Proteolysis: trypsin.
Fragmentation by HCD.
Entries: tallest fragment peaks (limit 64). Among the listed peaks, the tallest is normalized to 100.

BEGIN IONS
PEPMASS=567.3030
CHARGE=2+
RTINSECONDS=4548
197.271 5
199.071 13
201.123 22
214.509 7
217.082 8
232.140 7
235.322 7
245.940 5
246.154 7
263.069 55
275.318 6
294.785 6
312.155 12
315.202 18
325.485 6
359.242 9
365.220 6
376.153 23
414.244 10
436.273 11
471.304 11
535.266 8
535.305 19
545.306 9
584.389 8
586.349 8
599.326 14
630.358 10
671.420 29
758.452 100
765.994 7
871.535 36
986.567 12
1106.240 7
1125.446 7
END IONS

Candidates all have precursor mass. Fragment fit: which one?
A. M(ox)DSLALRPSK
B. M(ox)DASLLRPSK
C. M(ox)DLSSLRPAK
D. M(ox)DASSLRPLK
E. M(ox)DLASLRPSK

Candidate C. b and y ions matched to peaks: 5 for A, 4 for B, 10 for C, 4 for D and 6 for E.

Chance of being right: 0.99
Assignments:
758.452 → y7
263.069 → b2
871.535 → y8
671.420 → y6
376.153 → b3
201.123 → y2-NH3
535.305 → precursor-CH4SO++
315.202 → y3
199.071 → b2-CH4SO
986.567 → y9
312.155 → b3-CH4SO
471.304 → y4
436.273 → y8++
584.389 → y5